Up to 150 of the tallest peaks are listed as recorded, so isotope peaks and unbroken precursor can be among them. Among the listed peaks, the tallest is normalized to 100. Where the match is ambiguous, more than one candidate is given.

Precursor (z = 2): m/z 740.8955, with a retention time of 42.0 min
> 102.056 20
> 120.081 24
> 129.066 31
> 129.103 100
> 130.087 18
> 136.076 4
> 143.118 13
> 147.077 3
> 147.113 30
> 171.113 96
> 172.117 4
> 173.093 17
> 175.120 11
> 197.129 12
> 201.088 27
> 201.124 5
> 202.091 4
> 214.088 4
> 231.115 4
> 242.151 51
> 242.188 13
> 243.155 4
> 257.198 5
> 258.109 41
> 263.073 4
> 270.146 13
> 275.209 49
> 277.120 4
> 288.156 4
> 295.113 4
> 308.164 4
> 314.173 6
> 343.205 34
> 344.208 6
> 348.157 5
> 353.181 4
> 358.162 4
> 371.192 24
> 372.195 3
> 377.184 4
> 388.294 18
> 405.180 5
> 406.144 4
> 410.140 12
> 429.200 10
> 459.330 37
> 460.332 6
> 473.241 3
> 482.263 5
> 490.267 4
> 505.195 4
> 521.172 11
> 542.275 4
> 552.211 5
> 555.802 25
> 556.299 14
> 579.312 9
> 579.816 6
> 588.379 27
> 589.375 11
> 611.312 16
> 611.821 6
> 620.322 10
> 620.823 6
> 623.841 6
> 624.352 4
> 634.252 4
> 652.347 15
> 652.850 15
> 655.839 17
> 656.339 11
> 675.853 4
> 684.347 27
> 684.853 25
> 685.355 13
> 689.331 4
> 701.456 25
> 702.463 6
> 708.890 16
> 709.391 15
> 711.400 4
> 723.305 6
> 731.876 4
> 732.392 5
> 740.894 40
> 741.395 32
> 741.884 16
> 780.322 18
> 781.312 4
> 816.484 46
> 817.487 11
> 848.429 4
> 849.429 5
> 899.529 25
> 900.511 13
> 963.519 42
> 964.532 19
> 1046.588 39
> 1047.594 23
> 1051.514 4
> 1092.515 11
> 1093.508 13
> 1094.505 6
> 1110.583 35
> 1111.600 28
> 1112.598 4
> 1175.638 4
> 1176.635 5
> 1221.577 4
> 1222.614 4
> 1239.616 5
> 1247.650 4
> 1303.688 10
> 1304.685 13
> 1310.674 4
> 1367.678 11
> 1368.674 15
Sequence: IGAEFM[+15.9949]DIEALKK
Chance of being right: 0.99
Alternative assignments: none in contention
Calculated mass: 1479.7643 Da
Species: Dictyostelium discoideum
Measured neutral mass: 1479.776 Da
Order not fixed by the main ion series: none
Labelled peaks:
102.06 → imm E
120.08 → imm F
129.07 → GA internal
129.10 → y1-H2O
130.09 → y1-NH3
143.12 → a2
147.11 → y1
171.11 → b2
172.12 → b2 isotope
173.09 → AE-CO internal
201.09 → AE internal
202.09 → AE internal isotope
242.15 → b3
242.19 → LK internal
243.16 → b3 isotope
257.20 → y2-H2O
258.11 → GAE internal
263.07 → M[+15.9949]D internal
275.21 → y2
277.12 → EF internal
295.11 → FM[+15.9949] internal
314.17 → IEA internal
348.16 → AEF internal
353.18 → b4-H2O
358.16 → DIE internal
371.19 → b4
372.20 → b4 isotope
388.29 → y3
405.18 → GAEF internal
410.14 → FM[+15.9949]D internal
429.20 → DIEA internal
459.33 → y4
460.33 → y4 isotope
482.26 → y8 2+
505.20 → M[+15.9949]DIE internal
555.80 → y9 2+
556.30 → y9 2+ isotope
588.38 → y5
611.31 → y10-H2O 2+
620.32 → y10 2+
620.82 → y10 2+ isotope
623.84 → y11-CH4SO 2+
652.35 → y12-CH4SO 2+
652.85 → y12-CH4SO 2+ isotope
655.84 → y11 2+
656.34 → y11 2+ isotope
684.35 → y12 2+
684.85 → y12 2+ isotope
685.36 → y12 2+ 2nd isotope
701.46 → y6
702.46 → y6 isotope
708.89 → p-CH4SO 2+
709.39 → p-CH4SO 2+ isotope
731.88 → p-H2O 2+
732.39 → p-NH3 2+
740.89 → p 2+
741.40 → p 2+ isotope
780.32 → b7
816.48 → y7
817.49 → y7 isotope
963.52 → y8
1046.59 → y9-CH4SO
1047.59 → y9-CH4SO isotope
1093.51 → b10
1094.51 → b10 isotope
1110.58 → y9
1175.64 → y10-CH4SO
1176.64 → y10-CH4SO isotope
1222.61 → y10-NH3
1239.62 → y10
1303.69 → y12-CH4SO
1304.69 → y12-CH4SO isotope
1310.67 → y11
1367.68 → y12
1368.67 → y12 isotope

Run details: This sample is of Dictyostelium discoideum origin. The peptides come from proteins digested with trypsin. These are HCD spectra acquired on Q Exactive.